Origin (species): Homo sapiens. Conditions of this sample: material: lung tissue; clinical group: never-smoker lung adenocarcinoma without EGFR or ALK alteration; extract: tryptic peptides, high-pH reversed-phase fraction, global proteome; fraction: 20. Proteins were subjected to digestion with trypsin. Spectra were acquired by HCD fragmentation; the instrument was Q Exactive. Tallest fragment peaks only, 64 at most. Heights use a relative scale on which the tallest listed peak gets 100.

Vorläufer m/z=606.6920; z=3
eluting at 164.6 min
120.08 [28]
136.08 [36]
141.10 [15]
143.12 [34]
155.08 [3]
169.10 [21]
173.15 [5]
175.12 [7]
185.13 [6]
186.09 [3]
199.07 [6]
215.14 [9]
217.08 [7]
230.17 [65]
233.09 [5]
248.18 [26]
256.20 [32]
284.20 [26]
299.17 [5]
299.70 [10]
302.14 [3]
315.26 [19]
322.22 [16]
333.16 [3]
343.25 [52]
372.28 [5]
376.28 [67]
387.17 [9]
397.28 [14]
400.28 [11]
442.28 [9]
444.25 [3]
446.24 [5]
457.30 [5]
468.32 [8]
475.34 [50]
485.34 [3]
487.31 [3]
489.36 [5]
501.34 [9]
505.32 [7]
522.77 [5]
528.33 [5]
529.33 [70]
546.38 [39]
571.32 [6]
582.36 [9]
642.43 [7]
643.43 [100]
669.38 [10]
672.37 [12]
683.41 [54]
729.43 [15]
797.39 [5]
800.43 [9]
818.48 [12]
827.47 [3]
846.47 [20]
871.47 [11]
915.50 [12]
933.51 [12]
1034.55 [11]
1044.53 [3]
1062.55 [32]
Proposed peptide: (+229.16)-IWPGYSELPAVK(+229.16)
How sure: high
Mods: a TMT 6/10/11-plex tag on the N-terminus and a TMT 6/10/11-plex tag on K12; Molecular formula: C82[13C]8H138N16[15N]2O21; Explained intensity: 66%; Backbone bonds with an ion: 10 of 11; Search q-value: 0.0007; Source protein: Cyclin-dependent kinase 11B (CDK11B, P21127); Residues: 661-672; Protein's organism: Homo sapiens; Order taken from the database: P3-G4
Ions assigned: 136.08 = Y immonium, 141.10 = internal-PA-CO, 155.08 = internal-PG, 169.10 = internal-PA, 199.07 = internal-SE-H2O, 217.08 = internal-SE, 230.17 = whole tag, 315.26 = a1, 322.22 = y4^2+, 343.25 = b1, 376.28 = y1, 475.34 = y2, 501.34 = a2, 529.33 = b2, 546.38 = y3, 643.43 = y4, 683.41 = b4, 818.48 = a5, 846.47 = b5, 915.50 = b6-H2O, 933.51 = b6, 1034.55 = a7, 1044.53 = b7-H2O, 1062.55 = b7